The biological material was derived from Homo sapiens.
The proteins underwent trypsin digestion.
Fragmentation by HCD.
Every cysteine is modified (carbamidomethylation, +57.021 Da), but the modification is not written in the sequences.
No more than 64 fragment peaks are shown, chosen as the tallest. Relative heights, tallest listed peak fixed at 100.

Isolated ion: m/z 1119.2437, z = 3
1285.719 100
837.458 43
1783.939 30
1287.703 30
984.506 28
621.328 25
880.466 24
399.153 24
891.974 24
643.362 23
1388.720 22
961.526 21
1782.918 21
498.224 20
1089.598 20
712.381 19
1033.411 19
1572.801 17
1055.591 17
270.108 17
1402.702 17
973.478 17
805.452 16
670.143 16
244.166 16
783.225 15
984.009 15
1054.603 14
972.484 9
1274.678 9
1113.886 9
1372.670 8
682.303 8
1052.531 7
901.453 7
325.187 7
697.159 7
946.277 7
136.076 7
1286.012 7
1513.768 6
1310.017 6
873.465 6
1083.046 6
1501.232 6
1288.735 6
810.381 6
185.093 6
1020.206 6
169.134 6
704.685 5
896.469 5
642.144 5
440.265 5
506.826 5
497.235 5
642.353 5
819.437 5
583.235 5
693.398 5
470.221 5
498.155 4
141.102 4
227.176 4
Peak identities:
136.076: imm(Y)
169.134: a2
244.166: y2
270.108: int. PGD
325.187: int. PVQ
399.153: int. PGDE
498.224: int. PGDEV
583.235: int. PSPGDE
621.328: y5
643.362: y12^2+
805.452: y7
891.974: y17^2+
961.526: y9
984.009: y19^2+
984.506: y19^2+ isotope
1055.591: b10
1089.598: y10
1285.719: y12
1782.918: y17
Possible identities:
1) PVAFAVRTNVGYNPSPGDEVPVQGVAITFEPK: 0.90
PTMs: none | Chemical formula: C153H235N39O46 | Calculated mass: 3354.7248 Da | Bonds covered: 9 of 31 | Protein: Voltage-dependent L-type calcium channel subunit beta-1 (CACNB1, Q02641) | Position in protein: 100-131 | Species: Homo sapiens | Precursor neutral mass: 3354.709 Da | Order taken from the database: P1-V10, G11-N13, P14-S15, P16-V20, P21-V22, G24-V25, A26-I27, T28-E30, P31-K32